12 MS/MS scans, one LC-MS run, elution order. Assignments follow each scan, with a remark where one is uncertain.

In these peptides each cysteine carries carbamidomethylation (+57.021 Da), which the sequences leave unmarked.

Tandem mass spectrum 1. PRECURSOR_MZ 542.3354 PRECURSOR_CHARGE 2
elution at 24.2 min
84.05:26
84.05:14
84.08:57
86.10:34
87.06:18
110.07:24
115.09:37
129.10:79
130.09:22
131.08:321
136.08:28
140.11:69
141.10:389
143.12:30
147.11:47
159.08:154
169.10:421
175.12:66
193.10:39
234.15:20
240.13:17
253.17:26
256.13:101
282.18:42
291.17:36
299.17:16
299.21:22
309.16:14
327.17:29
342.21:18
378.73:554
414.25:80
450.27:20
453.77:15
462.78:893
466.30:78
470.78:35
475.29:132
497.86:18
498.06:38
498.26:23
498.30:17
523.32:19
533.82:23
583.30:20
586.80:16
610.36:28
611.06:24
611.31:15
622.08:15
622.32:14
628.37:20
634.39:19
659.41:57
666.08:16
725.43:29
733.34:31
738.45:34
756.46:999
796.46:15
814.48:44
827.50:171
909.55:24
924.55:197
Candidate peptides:
1) LREQVVK(prop)R | 40%
Fragment assignments: y1 +R (175.12); y6 (814.48); b6 (725.43); b7 +K(prop) (909.55); y2-NH3 (342.21); y6-H2O (796.46); b2-NH3 (253.17); parent-NH3++ (533.82); imm. L/I (86.10)

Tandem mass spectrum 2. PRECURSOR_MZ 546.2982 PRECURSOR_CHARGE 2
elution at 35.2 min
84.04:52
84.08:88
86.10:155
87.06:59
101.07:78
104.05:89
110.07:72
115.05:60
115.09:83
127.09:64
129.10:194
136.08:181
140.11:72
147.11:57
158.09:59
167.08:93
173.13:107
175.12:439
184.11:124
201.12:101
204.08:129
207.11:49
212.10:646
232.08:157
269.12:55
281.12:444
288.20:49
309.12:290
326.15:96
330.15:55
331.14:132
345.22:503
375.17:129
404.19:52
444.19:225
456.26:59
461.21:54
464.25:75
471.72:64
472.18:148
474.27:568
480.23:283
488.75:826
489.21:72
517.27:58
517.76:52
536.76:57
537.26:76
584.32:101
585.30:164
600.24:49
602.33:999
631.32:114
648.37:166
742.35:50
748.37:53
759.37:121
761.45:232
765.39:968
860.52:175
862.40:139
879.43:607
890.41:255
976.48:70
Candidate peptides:
1) CAVIK(prop)TSTR | 40%
Fragment assignments: y1 +R (175.12); y4 +TST (464.25); y5 +K(prop) (648.37); y6 +I (761.45); y7 +V (860.52); b2 +CA (232.08); b3 +V (331.14); y1-NH3 (158.09); a2 (204.08); imm. L/I (86.10)

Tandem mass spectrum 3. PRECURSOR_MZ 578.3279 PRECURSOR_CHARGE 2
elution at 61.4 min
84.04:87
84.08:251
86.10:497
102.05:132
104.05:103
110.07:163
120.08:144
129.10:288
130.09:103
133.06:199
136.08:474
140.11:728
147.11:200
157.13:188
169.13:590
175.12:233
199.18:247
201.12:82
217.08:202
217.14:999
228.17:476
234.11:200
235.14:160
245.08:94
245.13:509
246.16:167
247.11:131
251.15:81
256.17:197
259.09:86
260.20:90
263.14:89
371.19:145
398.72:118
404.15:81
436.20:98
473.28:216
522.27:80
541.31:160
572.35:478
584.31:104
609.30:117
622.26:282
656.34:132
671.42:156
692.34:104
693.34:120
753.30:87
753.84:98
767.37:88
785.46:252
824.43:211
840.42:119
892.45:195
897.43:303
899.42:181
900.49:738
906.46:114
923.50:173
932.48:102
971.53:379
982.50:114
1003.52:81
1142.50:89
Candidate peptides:
1) K(prop)ADNVVNIAR | 85%
Elemental formula: C49H86N16O16
Mass error: +0.4 ppm
Bond coverage: 8 of 9
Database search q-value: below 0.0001
Protein: Nuclear pore complex protein Nup205 (NUP205, Q92621)
Protein's organism: Homo sapiens
Residues the ladder does not order: N7-I8
Fragment assignments: y1 +R (175.12); y2 +A (246.16); y4 +NI (473.28); y5 +V (572.35); y6 +V (671.42); y7 +N (785.46); y8 +D (900.49); y9 +A (971.53); b2 +K(prop)A (256.17); b3 +D (371.19); b5 +NV (584.31); a1 (157.13); a2 (228.17); imm. L/I (86.10)

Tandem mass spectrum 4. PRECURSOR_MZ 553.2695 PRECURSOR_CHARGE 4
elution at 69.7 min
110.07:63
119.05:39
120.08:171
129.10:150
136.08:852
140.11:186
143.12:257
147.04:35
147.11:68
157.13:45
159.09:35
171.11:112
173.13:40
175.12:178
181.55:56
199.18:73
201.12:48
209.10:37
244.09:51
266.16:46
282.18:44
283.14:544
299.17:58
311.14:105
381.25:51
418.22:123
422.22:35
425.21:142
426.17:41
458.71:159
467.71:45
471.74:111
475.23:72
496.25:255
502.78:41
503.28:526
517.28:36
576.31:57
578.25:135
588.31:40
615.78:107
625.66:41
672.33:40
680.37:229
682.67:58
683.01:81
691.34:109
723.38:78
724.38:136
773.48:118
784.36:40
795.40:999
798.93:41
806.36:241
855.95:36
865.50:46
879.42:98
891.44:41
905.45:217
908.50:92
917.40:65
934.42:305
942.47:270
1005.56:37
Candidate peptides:
1) YGDYN(deam)K(prop)EIHKPGYLANDR | 25%
2) YGDYNK(prop)EIHKPGYLANDR isolated at M+1 | 10%
Fragment assignments, taking the likeliest candidate: y1 +R (175.12); y4 +AND (475.23); y5 +L (588.31); y8 +PGY (905.45); y9++ +K (517.28); y13++ (798.93); y17+++ (683.01); imm. H (110.07); imm. Y (136.08)

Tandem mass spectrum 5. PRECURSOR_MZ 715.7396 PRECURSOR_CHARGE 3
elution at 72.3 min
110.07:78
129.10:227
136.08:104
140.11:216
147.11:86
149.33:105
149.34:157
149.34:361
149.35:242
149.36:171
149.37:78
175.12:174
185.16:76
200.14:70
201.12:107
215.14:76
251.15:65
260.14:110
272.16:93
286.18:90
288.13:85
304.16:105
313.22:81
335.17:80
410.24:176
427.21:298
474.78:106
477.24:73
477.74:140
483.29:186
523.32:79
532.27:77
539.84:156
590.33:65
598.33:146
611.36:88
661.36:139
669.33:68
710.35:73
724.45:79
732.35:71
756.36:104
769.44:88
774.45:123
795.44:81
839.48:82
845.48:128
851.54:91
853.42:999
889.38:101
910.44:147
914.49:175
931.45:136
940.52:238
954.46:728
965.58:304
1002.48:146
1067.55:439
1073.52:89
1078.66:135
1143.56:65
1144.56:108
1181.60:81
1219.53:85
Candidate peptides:
1) AATK(prop)KPVVNIITPSHVEER | 85%
2) AATKK(prop)PVVNIITPSHVEER | 5%
Elemental formula: C95H161N27O29
Mass error: +0.8 ppm
Bond coverage: 11 of 18
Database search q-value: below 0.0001
Protein: Kynureninase (KYNU, Q16719)
Protein's organism: Homo sapiens
Residues the ladder does not order: A1-K5, P6-V8, V16-E17
Fragment assignments, taking the likeliest candidate: y1 +R (175.12); y2 +E (304.16); y4 +VE (532.27); y5 +H (669.33); y5++ (335.17); y6 +S (756.36); y7 +P (853.42); y7++ (427.21); y8 +T (954.46); y8++ (477.74); y9 +I (1067.55); y14++ (795.44); b8 (851.54); b9 +N (965.58); b9++ (483.29); b10 +I (1078.66); b10++ (539.84); b4-H2O (410.24); b9-NH3++ (474.78); internal IT (215.14); internal TK(prop) (286.18); internal K(prop)K (313.22); internal PVVNI (523.32); imm. H (110.07)

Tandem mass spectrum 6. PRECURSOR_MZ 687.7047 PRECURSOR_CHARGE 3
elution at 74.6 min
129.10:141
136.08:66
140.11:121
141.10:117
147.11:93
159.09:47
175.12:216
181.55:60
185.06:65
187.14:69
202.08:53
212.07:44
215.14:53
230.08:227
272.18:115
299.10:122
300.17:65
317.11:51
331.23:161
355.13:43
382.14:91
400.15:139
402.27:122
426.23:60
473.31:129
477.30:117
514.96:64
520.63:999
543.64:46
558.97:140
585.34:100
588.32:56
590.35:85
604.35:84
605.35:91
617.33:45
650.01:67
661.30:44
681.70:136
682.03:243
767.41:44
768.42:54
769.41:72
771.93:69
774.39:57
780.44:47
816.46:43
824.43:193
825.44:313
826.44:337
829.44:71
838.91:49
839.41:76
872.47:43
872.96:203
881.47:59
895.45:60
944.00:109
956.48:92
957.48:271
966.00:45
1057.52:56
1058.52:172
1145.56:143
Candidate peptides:
1) LWSN(deam)SHRPELVRPALER | 80%
Fragment assignments: y1 +R (175.12); y5 (585.34); y8++ +LVR (477.30); y10++ +PE (590.35); y13++ +SHR (780.44); y14+++ +N(deam) (558.97); y15++ +S (881.47); y16+++ +W (650.01); b2 +LW (300.17); b16++ (944.00); y13-NH3++ (771.93); y14-NH3++ (829.44); y15-H2O++ (872.47); y15-NH3++ (872.96); y16-NH3++ (966.00); a2 (272.18); parent-H2O+++ (681.70); parent-NH3+++ (682.03); imm. W (159.09)

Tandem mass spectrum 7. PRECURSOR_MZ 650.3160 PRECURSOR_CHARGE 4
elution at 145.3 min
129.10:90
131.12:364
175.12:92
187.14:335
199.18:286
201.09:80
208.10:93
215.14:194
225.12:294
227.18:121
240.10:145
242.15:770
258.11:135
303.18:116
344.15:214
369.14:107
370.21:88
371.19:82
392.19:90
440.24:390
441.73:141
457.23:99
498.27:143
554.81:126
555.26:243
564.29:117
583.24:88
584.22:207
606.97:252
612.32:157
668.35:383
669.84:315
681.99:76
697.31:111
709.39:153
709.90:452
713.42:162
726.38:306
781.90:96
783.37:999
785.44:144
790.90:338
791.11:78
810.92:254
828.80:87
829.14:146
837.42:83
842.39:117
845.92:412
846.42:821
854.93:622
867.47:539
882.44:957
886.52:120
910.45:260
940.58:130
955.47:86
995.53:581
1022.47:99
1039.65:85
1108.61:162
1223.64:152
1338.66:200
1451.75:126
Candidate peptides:
1) LIEMECLECESEALRLESKMK | 20%
2) DLPALQ(deam)EALRDSSM(ox)EEGVSAVAHR | 10%
Fragment assignments, taking the likeliest candidate: y13++ (790.90); b2 +LI (227.18); y1-H2O (129.10); y13-H2O++ (781.90); y14-H2O++ (846.42); a2 (199.18)

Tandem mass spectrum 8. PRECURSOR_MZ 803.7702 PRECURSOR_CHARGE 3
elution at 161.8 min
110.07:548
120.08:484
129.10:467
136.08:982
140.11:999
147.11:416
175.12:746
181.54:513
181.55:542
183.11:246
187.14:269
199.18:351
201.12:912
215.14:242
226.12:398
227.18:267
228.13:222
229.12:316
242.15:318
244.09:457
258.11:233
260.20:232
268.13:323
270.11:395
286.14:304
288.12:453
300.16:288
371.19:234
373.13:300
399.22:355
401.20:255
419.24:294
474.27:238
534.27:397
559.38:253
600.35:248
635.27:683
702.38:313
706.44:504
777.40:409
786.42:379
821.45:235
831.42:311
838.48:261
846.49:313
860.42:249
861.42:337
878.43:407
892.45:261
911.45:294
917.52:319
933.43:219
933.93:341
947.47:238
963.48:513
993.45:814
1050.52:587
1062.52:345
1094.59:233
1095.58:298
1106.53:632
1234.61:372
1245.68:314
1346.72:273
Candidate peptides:
1) LLQQQNLPQTGEQ(deam)ELESLVLK | 70%
Fragment assignments: y1 +K (147.11); y2 +L (260.20); y5 +SLV (559.38); y11 (1245.68); y12 +T (1346.72); y14++ +PQ (786.42); b2 +LL (227.18); b7 (838.48); y1-H2O (129.10); y14-H2O++ (777.40); b7-NH3 (821.45); b8-H2O (917.52); a2 (199.18)

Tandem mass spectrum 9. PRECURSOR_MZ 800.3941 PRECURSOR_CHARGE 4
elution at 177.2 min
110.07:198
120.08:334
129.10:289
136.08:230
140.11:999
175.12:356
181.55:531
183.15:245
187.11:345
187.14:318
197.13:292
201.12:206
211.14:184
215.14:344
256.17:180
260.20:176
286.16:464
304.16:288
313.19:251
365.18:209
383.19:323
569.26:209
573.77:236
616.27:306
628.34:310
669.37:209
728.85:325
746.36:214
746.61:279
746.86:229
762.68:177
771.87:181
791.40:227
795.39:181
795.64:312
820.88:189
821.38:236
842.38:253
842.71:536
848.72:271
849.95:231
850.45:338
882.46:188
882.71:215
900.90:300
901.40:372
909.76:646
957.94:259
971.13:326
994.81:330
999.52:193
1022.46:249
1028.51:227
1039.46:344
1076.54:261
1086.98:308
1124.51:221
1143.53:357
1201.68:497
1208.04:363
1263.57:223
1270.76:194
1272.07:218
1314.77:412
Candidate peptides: no confident match

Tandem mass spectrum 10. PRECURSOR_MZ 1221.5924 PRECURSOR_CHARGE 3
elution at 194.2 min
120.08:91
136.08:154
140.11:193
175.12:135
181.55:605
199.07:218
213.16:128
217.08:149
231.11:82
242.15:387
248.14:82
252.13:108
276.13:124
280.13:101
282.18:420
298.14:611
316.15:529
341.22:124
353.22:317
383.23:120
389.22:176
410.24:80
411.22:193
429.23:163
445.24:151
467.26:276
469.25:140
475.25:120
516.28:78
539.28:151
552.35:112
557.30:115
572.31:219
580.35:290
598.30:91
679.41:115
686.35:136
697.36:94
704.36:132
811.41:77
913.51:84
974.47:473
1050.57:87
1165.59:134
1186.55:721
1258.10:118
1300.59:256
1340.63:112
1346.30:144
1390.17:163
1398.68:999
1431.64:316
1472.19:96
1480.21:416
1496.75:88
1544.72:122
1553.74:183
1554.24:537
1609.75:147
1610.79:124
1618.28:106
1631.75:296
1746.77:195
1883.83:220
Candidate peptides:
1) ESVLQFYPK(prop)ANIVAYHDSIMNPDYNVEFFR | 90%
Elemental formula: C170H244N40O49S
Mass error: +0.1 ppm
Bond coverage: 20 of 29
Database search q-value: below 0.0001
Protein: SUMO-activating enzyme subunit 2 (UBA2, Q9UBT2)
Protein's organism: Homo sapiens
Residues the ladder does not order: E1-S2, P8-K9, A10-Y15, P22-D23
Fragment assignments: y1 +R (175.12); y3 +FF (469.25); y4 +E (598.30); y5 +V (697.36); y6 +N (811.41); y7 +Y (974.47); y9 +PD (1186.55); y10 +N (1300.59); y11 +M (1431.64); y12 +I (1544.72); y13 +S (1631.75); y14 +D (1746.77); y15 +H (1883.83); y21++ (1258.10); y23++ +PK(prop) (1398.68); y24++ +Y (1480.21); y25++ +F (1553.74); b2 +ES (217.08); b3 +V (316.15); b4 +L (429.23); b5 +Q (557.30); b6 +F (704.36); y23-NH3++ (1390.17); b2-H2O (199.07); b3-H2O (298.14); b4-H2O (411.22); b5-H2O (539.28); b6-H2O (686.35); internal VL (213.16); internal LQ (242.15); internal QF-CO (248.14); internal QF (276.13); internal PK(prop) (282.18); internal VLQ (341.22); internal PK(prop)A (353.22); internal LQF (389.22); internal YPK(prop) (445.24); internal PK(prop)AN (467.26); internal YPK(prop)A (516.28); internal PK(prop)ANI (580.35); internal PK(prop)ANIV (679.41); imm. F (120.08); imm. Y (136.08); y25++ iso1 (1554.24)

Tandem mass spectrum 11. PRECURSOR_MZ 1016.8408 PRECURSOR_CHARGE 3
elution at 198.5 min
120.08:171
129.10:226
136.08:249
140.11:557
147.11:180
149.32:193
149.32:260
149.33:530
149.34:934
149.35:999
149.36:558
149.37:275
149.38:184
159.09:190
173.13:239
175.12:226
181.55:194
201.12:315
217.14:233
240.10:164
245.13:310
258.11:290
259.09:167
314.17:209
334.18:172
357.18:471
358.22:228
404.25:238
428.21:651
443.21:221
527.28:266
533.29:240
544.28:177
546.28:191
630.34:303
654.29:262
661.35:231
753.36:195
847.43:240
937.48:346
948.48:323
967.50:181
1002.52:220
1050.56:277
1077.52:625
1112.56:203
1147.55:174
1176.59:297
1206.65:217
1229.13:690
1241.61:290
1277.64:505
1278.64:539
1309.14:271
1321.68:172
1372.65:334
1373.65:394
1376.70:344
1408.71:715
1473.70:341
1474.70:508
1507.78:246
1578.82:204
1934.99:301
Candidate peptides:
1) MLLADQGQSWK(prop)EEVVTVETWQEGSLK isolated at M+1 | 90%
Elemental formula: C135H211N33O45S
Bond coverage: 13 of 25
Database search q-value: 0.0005
Protein: Glutathione S-transferase P (GSTP1, P09211)
Protein's organism: Homo sapiens
Residues the ladder does not order: M1-L2, A4-D5, Q6-V14, G23-L25
Fragment assignments: y1 +K (147.11); y4 +GSL (404.25); y5 +E (533.29); y6 +Q (661.35); y7 +W (847.43); y8 +T (948.48); y9 +E (1077.52); y10 +V (1176.59); y11 +T (1277.64); y12 +V (1376.70); b2 +ML (245.13); b3 +L (358.22); b5 +AD (544.28); y1-H2O (129.10); a2 (217.14); internal LADQ (428.21); internal K(prop)EE (443.21); imm. W (159.09); y11 iso1 (1278.64)

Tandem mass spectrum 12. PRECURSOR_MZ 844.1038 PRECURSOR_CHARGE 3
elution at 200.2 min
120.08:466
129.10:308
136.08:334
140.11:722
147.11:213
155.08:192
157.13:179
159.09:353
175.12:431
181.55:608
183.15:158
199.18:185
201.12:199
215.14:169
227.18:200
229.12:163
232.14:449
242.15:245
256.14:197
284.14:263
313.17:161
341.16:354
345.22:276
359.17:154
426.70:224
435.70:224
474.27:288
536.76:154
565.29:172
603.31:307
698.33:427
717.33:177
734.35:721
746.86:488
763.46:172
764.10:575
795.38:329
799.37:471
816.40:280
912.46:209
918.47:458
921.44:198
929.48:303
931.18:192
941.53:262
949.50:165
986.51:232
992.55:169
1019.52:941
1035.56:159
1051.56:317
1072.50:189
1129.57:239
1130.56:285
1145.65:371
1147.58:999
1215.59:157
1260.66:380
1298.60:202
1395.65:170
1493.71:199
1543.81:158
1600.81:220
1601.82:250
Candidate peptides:
1) QFGAQANVIGPWIQTK(prop)MEEIGR isolated at M+1 | 90%
Elemental formula: C113H177N31O33S
Bond coverage: 14 of 21
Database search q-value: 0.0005
Protein: Alpha-actinin-1 (ACTN1, P12814)
Protein's organism: Homo sapiens
Residues the ladder does not order: Q1-N7, P11-W12
Fragment assignments: y1 +R (175.12); y2 +G (232.14); y3 +I (345.22); y4 +E (474.27); y5 +E (603.31); y6 +M (734.35); y7 +K(prop) (918.47); y8 +T (1019.52); y9 +Q (1147.58); y10 +I (1260.66); y12 +PW (1543.81); y13 +G (1600.81); b7 (717.33); b8 +V (816.40); b9 +I (929.48); b10 +G (986.51); y6-NH3++ (359.17); y9-H2O (1129.57); y9-NH3 (1130.56); y9-H2O++ (565.29); b8-NH3 (799.37); b9-NH3 (912.46); internal GP (155.08); internal IQ (242.15); internal PW-CO (256.14); internal PW (284.14); internal GPW (341.16); imm. F (120.08); imm. W (159.09); y13 iso1 (1601.82)

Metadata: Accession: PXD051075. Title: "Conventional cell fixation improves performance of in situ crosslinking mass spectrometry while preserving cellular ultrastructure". The study's record names Escherichia coli and Homo sapiens. Experimental condition: strain: A549; material: cells; treatment: no fixation; dose: 1 mM labeling reagent; time: 30 min labeling; medium: Ham's F-12K with 10% FBS. The protease here was trypsin. Fragmentation was carried out by HCD, with Orbitrap Eclipse as the instrument.